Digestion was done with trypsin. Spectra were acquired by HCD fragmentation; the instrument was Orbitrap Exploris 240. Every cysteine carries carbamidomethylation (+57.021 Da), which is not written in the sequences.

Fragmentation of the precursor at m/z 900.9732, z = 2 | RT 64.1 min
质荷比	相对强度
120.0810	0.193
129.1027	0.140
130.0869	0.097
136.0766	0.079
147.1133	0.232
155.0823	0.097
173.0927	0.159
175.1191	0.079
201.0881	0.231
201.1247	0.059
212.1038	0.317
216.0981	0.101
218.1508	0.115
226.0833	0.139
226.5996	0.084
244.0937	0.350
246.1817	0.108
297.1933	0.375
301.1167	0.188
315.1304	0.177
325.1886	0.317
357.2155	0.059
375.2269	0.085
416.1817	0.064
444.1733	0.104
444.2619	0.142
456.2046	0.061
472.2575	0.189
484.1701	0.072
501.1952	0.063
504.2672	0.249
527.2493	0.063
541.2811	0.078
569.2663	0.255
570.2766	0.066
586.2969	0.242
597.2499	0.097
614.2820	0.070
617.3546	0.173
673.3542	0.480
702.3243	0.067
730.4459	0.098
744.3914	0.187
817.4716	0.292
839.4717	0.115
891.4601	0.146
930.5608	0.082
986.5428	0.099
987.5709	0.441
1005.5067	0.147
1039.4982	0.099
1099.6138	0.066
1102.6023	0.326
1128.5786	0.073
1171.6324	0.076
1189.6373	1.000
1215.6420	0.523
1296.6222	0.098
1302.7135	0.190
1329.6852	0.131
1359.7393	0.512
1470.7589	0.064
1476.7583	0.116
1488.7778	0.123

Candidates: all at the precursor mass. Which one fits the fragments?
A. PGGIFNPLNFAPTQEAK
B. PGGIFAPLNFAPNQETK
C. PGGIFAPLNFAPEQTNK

Candidate A, PGGIFNPLNFAPTQEAK.

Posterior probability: 99%
Annotated peaks:
* 147.1133 = y1
* 218.1508 = y2
* 673.3542 = y6
* 744.3914 = y7
* 891.4601 = y8
* 1005.5067 = y9
* 1215.6420 = y11
* 1329.6852 = y12
* 1476.7583 = y13
* 155.0823 = b2
* 212.1038 = b3
* 325.1886 = b4
* 472.2575 = b5
* 586.2969 = b6
* 1128.5786 = b11
* 129.1027 = y1-H2O
* 130.0869 = y1-NH3
* 201.1247 = y2-NH3
* 297.1933 = a4
* 444.2619 = a5
* 527.2493 = int PTQEA
* 120.0810 = Imm-F